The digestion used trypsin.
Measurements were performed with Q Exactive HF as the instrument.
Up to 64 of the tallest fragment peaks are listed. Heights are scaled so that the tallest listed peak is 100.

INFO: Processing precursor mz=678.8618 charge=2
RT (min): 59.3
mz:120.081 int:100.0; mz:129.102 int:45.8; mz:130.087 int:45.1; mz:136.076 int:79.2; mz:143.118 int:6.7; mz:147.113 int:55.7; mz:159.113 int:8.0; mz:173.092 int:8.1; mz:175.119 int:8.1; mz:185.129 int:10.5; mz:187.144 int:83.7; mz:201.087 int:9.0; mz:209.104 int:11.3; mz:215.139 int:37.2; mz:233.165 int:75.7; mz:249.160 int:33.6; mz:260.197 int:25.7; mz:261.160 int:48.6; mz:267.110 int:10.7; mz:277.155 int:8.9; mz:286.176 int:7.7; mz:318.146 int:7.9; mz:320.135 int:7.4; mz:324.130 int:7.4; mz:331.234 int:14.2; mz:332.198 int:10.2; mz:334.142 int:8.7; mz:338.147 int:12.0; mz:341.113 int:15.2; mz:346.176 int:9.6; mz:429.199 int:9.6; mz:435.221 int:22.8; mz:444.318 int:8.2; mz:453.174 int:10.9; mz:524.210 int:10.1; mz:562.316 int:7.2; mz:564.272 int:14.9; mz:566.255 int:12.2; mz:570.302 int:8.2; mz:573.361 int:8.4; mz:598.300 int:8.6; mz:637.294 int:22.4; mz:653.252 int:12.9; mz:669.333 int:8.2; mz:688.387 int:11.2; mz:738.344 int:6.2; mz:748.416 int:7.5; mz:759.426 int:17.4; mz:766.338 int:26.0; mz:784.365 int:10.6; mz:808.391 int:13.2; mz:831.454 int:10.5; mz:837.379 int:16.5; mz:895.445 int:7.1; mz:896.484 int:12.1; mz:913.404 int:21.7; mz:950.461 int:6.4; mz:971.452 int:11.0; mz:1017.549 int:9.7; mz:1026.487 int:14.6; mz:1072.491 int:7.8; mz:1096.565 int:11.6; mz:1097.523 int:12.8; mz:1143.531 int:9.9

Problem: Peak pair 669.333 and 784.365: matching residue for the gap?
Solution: The difference is 115.032, which corresponds to aspartate (D), residue mass 115.027.

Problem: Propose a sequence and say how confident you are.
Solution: FLAEHADELALK [0.99]

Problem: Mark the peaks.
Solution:
F immonium 120.081
y1-18 129.102
y1-17 130.087
y1 147.113
AE-28 internal 173.092
LA internal 185.129
AE internal 201.087
HA internal 209.104
a2 233.165
y2 260.197
b2 261.160
EH internal 267.110
AEH-18 internal 320.135
HAD internal 324.130
y3 331.234
b3 332.198
AEH internal 338.147
ADEL internal 429.199
y4 444.318
EHAD internal 453.174
a5 570.302
y5 573.361
b5 598.300
b6 669.333
y6 688.387
y7 759.426
b7 784.365
y8 896.484
b8 913.404
b9 1026.487
y10 1096.565
b10 1097.523

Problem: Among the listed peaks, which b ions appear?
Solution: b2, b3, b5, b6, b7, b8, b9 and b10.